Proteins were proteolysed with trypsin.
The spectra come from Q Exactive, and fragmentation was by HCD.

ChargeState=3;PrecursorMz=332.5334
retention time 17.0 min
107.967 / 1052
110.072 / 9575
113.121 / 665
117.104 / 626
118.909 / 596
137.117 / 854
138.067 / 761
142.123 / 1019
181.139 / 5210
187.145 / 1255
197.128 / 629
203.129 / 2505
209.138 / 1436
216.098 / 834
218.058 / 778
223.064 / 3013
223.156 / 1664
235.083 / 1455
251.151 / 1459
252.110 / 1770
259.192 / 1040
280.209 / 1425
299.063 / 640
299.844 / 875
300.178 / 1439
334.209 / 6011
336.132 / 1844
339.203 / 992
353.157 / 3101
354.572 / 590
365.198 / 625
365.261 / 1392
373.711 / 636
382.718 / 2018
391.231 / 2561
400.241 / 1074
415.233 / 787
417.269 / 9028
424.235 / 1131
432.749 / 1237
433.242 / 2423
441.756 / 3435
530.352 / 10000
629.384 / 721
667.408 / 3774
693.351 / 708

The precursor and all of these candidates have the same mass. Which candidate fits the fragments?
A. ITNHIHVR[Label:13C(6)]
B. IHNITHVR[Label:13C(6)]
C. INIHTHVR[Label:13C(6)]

A
Compare the matched b and y ions: 9 for A, 7 for B and 5 for C.

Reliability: secure
Marked peaks: 110.072 (imm H); 181.139 (y1); 187.145 (a2); 197.128 (b2-H2O); 209.138 (y3++); 216.098 (int TN); 223.156 (int HI-CO); 251.151 (int HI); 252.110 (int NH); 280.209 (y2); 334.209 (y5++); 353.157 (int TNH); 382.718 (y6-NH3++); 391.231 (y6++); 400.241 (y3-NH3); 417.269 (y3); 432.749 (y7-H2O++); 433.242 (y7-NH3++); 441.756 (y7++); 530.352 (y4); 667.408 (y5)